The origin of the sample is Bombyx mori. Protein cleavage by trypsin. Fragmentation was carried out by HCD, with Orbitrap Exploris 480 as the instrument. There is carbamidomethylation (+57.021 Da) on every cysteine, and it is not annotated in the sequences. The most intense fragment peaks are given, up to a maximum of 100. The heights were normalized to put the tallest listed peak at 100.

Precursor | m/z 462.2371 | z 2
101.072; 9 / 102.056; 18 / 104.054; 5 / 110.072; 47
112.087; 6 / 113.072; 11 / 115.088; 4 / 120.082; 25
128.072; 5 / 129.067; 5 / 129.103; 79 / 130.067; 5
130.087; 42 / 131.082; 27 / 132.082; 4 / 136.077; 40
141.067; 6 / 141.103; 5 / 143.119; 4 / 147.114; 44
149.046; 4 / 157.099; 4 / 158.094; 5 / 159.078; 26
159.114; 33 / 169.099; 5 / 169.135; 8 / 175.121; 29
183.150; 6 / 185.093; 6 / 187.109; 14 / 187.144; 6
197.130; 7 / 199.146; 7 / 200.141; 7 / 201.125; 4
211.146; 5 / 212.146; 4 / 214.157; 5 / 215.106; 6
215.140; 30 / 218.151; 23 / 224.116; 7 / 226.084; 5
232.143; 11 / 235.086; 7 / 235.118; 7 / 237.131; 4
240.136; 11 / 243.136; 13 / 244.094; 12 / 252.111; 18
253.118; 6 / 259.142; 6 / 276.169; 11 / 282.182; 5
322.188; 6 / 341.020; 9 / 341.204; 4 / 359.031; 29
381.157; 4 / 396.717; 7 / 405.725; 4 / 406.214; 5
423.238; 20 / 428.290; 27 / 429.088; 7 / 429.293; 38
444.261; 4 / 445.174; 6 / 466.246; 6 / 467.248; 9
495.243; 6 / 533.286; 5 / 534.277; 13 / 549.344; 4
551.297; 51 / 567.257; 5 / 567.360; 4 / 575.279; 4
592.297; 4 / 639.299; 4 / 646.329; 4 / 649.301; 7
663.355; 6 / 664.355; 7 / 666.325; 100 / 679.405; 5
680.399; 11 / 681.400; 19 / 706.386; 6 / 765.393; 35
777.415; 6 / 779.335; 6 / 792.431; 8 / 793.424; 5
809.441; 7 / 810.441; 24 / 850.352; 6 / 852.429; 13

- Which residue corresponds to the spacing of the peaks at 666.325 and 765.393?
  Measured gap 99.068 versus residue mass 99.068: a match to valine (V).

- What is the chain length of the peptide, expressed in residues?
  Its length is 8 residues.

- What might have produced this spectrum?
  ASVDQFTR
How sure: very strong, 99%

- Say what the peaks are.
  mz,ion
666.325,y5
551.297,y4
765.393,y6
175.121,y1
131.082,a2
159.078,b2
120.082,imm(F)
423.238,y3
534.277,y4-NH3
852.429,y7
276.169,y2
240.136,b3-H2O
101.072,imm(Q)
649.301,y5-NH3
141.067,b2-H2O
259.142,y2-NH3
112.087,imm(R-NH3)
158.094,y1-NH3
406.214,y3-NH3
533.286,y4-H2O

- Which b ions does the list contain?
  b2.